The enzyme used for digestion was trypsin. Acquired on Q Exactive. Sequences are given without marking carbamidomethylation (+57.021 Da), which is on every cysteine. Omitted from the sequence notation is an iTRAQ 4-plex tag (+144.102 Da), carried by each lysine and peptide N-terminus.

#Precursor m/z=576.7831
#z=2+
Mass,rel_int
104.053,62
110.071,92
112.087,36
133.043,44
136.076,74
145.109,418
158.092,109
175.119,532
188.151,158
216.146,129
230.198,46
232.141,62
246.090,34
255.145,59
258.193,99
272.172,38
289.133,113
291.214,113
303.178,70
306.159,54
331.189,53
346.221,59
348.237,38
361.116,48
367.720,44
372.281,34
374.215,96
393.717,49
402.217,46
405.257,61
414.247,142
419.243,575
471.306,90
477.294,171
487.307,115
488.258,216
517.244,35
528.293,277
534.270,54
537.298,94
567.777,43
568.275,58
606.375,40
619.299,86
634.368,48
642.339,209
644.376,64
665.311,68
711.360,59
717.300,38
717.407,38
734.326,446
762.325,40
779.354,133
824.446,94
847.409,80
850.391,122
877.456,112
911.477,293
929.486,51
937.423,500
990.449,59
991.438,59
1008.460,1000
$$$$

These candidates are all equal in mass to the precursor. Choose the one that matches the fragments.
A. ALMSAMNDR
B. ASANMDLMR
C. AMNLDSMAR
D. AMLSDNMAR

Option B. The b and y ion matches total 3 for A, 15 for B, 3 for C and 3 for D.

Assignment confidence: very high
Interpreted peaks:
104.053: M immonium
112.087: R-NH3 immonium
145.109: whole tag
158.092: y1-NH3
175.119: y1
188.151: a1
216.146: b1
246.090: NM internal
289.133: y2-NH3
303.178: b2
306.159: y2
346.221: a3
361.116: NMD internal
374.215: b3
402.217: y3-NH3
419.243: y3
488.258: b4
517.244: y4-NH3
534.270: y4
567.777: parent-H2O 2+
568.275: parent-NH3 2+
619.299: b5
665.311: y5
717.300: b6-NH3
734.326: b6
762.325: y6-NH3
779.354: y6
847.409: b7
850.391: y7
937.423: y8